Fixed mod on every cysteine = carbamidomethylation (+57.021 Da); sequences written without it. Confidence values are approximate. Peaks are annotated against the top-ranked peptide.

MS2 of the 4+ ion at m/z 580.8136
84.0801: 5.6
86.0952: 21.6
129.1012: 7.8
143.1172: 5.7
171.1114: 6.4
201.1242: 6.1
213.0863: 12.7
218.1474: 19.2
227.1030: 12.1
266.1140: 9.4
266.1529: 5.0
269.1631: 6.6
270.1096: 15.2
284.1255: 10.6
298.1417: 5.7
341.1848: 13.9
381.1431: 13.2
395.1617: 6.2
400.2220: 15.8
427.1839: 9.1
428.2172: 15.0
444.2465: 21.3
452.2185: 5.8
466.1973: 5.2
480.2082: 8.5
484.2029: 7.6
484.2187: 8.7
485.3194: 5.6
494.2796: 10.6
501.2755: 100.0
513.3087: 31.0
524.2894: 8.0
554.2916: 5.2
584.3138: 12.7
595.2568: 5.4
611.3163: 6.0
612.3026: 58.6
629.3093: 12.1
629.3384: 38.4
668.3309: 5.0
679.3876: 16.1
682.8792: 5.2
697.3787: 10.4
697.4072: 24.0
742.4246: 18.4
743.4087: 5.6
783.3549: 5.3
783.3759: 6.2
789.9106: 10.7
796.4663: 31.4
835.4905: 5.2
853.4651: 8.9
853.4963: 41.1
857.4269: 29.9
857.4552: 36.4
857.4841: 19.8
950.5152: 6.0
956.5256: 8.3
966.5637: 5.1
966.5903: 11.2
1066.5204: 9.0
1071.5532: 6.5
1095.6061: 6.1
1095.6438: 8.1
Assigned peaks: 84.0801 Imm-K-NH3 | 86.0952 Imm-L/I | 129.1012 y1-H2O+ | 143.1172 int. GL-CO | 171.1114 int. GL | 201.1242 y2-NH3+ | 213.0863 int. PD | 218.1474 y2+ | 227.1030 int. PE | 266.1140 int. EGP-H2O | 270.1096 int. GPD | 284.1255 int. EGP | 298.1417 int. PEA | 341.1848 int. PSVG | 400.2220 int. KGDV | 427.1839 int. PDVD | 444.2465 y4+ | 501.2755 y5+ | 513.3087 b5+ | 611.3163 y6-H2O+ | 612.3026 y6-NH3+ | 668.3309 int. PDVDLQ | 679.3876 b7-H2O+ | 697.3787 b7+ | 789.9106 b16++ | 796.4663 b8+ | 853.4651 b9+ | 857.4269 y8+ | 966.5637 b10+ | 1095.6061 b11+
Matches:
  IKGDVPSVGLEGPDVDLQGPEAK, 0.99
Theoretical neutral mass: 2319.1958 Da
Error: +12.7 ppm
Explained intensity: 57%
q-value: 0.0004
Protein match: Neuroblast differentiation-associated protein AHNAK (AHNAK, Q09666)
Residues: 5208-5230
Taxon: Homo sapiens

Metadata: The specimen is from Homo sapiens. Digestion: trypsin. Tandem mass spectra were obtained on TripleTOF 5600.